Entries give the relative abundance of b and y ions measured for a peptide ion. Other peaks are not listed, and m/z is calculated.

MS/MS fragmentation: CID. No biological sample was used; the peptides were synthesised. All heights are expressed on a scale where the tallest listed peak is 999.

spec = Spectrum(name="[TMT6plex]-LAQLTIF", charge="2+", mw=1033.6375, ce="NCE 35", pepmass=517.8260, ms2=[(166.086, 111, "y1"), (279.170, 333, "y2"), (655.434, 222, "b4"), (756.482, 999, "b5"), (869.566, 555, "b6")])

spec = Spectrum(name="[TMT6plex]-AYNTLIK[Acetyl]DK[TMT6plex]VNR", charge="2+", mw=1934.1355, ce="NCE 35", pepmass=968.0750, ms2=[(301.207, 50, "b1"), (388.230, 10, "y3"), (464.271, 60, "b2"), (572.356, 10, "y7++"), (578.314, 90, "b3"), (628.898, 10, "y8++"), (679.361, 140, "b4"), (736.443, 10, "y10++"), (745.488, 999, "y4"), (774.464, 80, "b9++"), (792.445, 210, "b5"), (817.975, 60, "y11++"), (823.998, 60, "b10++"), (860.515, 120, "y5"), (881.019, 130, "b11++"), (905.529, 200, "b6"), (1030.621, 190, "y6"), (1075.635, 90, "b7"), (1143.705, 150, "y7"), (1190.662, 759, "b8"), (1256.789, 100, "y8"), (1357.836, 80, "y9"), (1471.879, 90, "y10"), (1547.920, 20, "b9"), (1634.943, 80, "y11"), (1646.988, 20, "b10"), (1761.031, 70, "b11")])

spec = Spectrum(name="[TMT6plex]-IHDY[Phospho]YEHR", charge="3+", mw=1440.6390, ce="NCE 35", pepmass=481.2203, ms2=[(156.593, 20, "y2++"), (175.119, 340, "y1"), (221.114, 10, "y3++"), (240.660, 250, "b2++"), (298.174, 599, "b3++"), (302.646, 70, "y4++"), (312.178, 839, "y2"), (343.254, 549, "b1"), (419.689, 999, "b4++"), (424.160, 420, "y5++"), (441.220, 380, "y3"), (501.220, 250, "b5++"), (550.203, 110, "y7++"), (565.742, 929, "b6++"), (595.340, 360, "b3"), (604.284, 599, "y4"), (634.271, 539, "b7++"), (838.370, 70, "b4"), (847.313, 170, "y5"), (962.340, 100, "y6"), (1001.433, 50, "b5"), (1130.476, 140, "b6")])

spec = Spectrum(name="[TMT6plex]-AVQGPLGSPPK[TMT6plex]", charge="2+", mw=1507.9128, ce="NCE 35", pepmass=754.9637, ms2=[(301.207, 190, "b1"), (376.276, 450, "y1"), (400.276, 280, "b2"), (473.328, 160, "y2"), (491.300, 10, "y8++"), (528.334, 460, "b3"), (570.381, 999, "y3"), (585.356, 320, "b4"), (604.864, 20, "y10++"), (657.413, 180, "y4"), (682.409, 30, "b5"), (714.435, 270, "y5"), (795.493, 190, "b6"), (827.519, 30, "y6"), (852.514, 220, "b7"), (924.572, 290, "y7"), (939.546, 829, "b8"), (981.593, 440, "y8"), (1036.599, 20, "b9"), (1109.652, 160, "y9"), (1208.720, 100, "y10")])

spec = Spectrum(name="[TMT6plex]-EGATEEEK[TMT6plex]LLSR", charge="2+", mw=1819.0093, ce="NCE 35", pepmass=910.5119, ms2=[(262.151, 20, "y2"), (359.213, 200, "b1"), (375.235, 20, "y3"), (416.234, 90, "b2"), (487.271, 230, "b3"), (488.319, 80, "y4"), (552.335, 70, "y7++"), (588.319, 120, "b4"), (616.856, 50, "y8++"), (667.380, 150, "y9++"), (702.898, 50, "y10++"), (717.362, 360, "b5"), (723.398, 270, "b9++"), (731.409, 839, "y11++"), (779.940, 340, "b10++"), (823.456, 480, "b11++"), (845.577, 689, "y5"), (846.404, 999, "b6"), (974.620, 460, "y6"), (975.447, 460, "b7"), (1103.662, 320, "y7"), (1232.705, 240, "y8"), (1332.705, 80, "b8"), (1333.752, 200, "y9"), (1404.790, 90, "y10"), (1445.789, 50, "b9"), (1461.811, 230, "y11"), (1558.873, 120, "b10"), (1645.905, 150, "b11")])

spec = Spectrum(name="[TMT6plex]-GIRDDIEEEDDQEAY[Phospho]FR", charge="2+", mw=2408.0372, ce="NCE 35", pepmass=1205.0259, ms2=[(400.276, 50, "b2"), (556.377, 150, "b3"), (565.217, 50, "y3"), (636.254, 90, "y4"), (643.825, 70, "b9++"), (671.404, 450, "b4"), (701.338, 20, "b10++"), (758.852, 70, "b11++"), (765.297, 20, "y5"), (786.431, 500, "b5"), (812.314, 30, "y12++"), (822.881, 20, "b12++"), (869.828, 40, "y13++"), (887.402, 40, "b13++"), (893.355, 110, "y6"), (899.515, 120, "b6"), (922.921, 30, "b14++"), (927.341, 20, "y14++"), (1005.392, 60, "y15++"), (1008.382, 649, "y7"), (1028.557, 330, "b7"), (1044.436, 40, "b15++"), (1061.934, 60, "y16++"), (1117.970, 80, "b16++"), (1123.409, 250, "y8"), (1157.600, 919, "b8"), (1252.452, 50, "y9"), (1286.643, 180, "b9"), (1381.494, 60, "y10"), (1401.670, 799, "b10"), (1510.537, 20, "y11"), (1516.696, 999, "b11"), (1623.621, 340, "y12"), (1644.755, 30, "b12"), (1738.648, 280, "y13"), (1773.798, 120, "b13"), (1844.835, 40, "b14"), (1853.675, 30, "y14")])

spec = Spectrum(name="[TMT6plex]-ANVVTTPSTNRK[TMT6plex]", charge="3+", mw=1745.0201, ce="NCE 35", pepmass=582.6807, ms2=[(188.642, 23, "y1++"), (301.207, 136, "b1"), (323.714, 45, "y3++"), (374.237, 68, "y4++"), (376.276, 272, "y1"), (415.250, 272, "b2"), (417.753, 136, "y5++"), (466.280, 340, "y6++"), (514.319, 659, "b3"), (516.804, 136, "y7++"), (532.377, 23, "y2"), (567.327, 999, "y8++"), (613.387, 409, "b4"), (616.862, 500, "y9++"), (646.420, 45, "y3"), (666.396, 272, "y10++"), (685.883, 204, "b11++"), (714.435, 272, "b5"), (723.417, 681, "y11++"), (747.467, 45, "y4"), (815.482, 272, "b6"), (834.500, 45, "y5"), (931.552, 295, "y6"), (999.567, 23, "b8"), (1032.600, 68, "y7"), (1133.648, 136, "y8"), (1232.716, 68, "y9")])

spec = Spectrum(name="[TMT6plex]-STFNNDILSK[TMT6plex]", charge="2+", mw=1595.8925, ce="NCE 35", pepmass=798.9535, ms2=[(317.202, 80, "b1"), (376.276, 170, "y1"), (418.250, 90, "b2"), (463.308, 330, "y2"), (565.318, 90, "b3"), (576.392, 300, "y3"), (679.361, 130, "b4"), (689.476, 809, "y4"), (793.404, 10, "b5"), (804.503, 90, "y5"), (908.431, 999, "b6"), (918.546, 120, "y6"), (1021.515, 250, "b7"), (1032.589, 180, "y7"), (1134.599, 260, "b8"), (1179.657, 130, "y8"), (1221.631, 100, "b9"), (1280.705, 140, "y9")])

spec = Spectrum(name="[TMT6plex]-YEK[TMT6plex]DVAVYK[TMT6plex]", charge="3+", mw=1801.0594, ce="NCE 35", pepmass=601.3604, ms2=[(376.276, 50, "y1"), (393.234, 20, "b1"), (440.271, 30, "b3++"), (497.784, 999, "b4++"), (522.276, 40, "b2"), (539.339, 140, "y2"), (547.318, 270, "b5++"), (582.837, 330, "b6++"), (632.371, 190, "b7++"), (638.407, 90, "y3"), (640.903, 80, "y7++"), (705.424, 50, "y8++"), (709.445, 140, "y4"), (713.903, 60, "b8++"), (808.513, 230, "y5"), (923.540, 10, "y6")])

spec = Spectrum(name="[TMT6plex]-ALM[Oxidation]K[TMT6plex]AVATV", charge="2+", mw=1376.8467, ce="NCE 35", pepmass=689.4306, ms2=[(301.207, 70, "b1"), (414.291, 80, "b2"), (460.277, 70, "y5"), (495.315, 250, "b5++"), (544.849, 779, "b6++"), (561.327, 30, "b3"), (580.367, 999, "b7++"), (630.891, 849, "b8++"), (817.534, 40, "y6"), (918.585, 10, "b4"), (964.570, 50, "y7"), (989.622, 20, "b5"), (1077.654, 60, "y8"), (1088.690, 20, "b6"), (1159.727, 40, "b7")])

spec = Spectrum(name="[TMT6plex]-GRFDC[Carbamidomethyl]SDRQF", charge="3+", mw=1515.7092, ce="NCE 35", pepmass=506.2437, ms2=[(166.086, 30, "y1"), (222.150, 40, "b2++"), (287.192, 20, "b1"), (294.145, 10, "y2"), (295.684, 10, "b3++"), (353.198, 999, "b4++"), (406.671, 20, "y6++"), (433.213, 90, "b5++"), (443.293, 30, "b2"), (450.246, 210, "y3"), (464.185, 10, "y7++"), (476.729, 40, "b6++"), (534.242, 529, "b7++"), (565.273, 30, "y4"), (590.361, 20, "b3"), (612.293, 110, "b8++"), (652.305, 60, "y5"), (705.388, 10, "b4"), (812.336, 300, "y6")])

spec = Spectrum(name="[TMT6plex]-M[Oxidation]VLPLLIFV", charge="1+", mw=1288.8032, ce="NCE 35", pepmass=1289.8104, ms2=[(377.206, 20, "b1"), (476.274, 50, "b2"), (589.358, 290, "b3"), (686.411, 30, "b4"), (701.460, 50, "y6"), (799.495, 170, "b5"), (814.544, 10, "y7"), (912.579, 430, "b6"), (913.612, 20, "y8"), (1025.663, 999, "b7"), (1172.731, 689, "b8")])

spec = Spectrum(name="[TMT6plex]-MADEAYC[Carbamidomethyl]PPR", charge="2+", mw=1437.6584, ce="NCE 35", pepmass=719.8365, ms2=[(272.172, 10, "y2"), (361.211, 150, "b1"), (369.224, 90, "y3"), (432.248, 110, "b2"), (529.255, 110, "y4"), (547.275, 999, "b3"), (676.317, 270, "b4"), (692.318, 90, "y5"), (747.354, 180, "b5"), (763.356, 330, "y6"), (892.398, 999, "y7"), (910.418, 200, "b6"), (1007.425, 130, "y8"), (1070.448, 340, "b7"), (1078.462, 270, "y9"), (1264.554, 30, "b9")])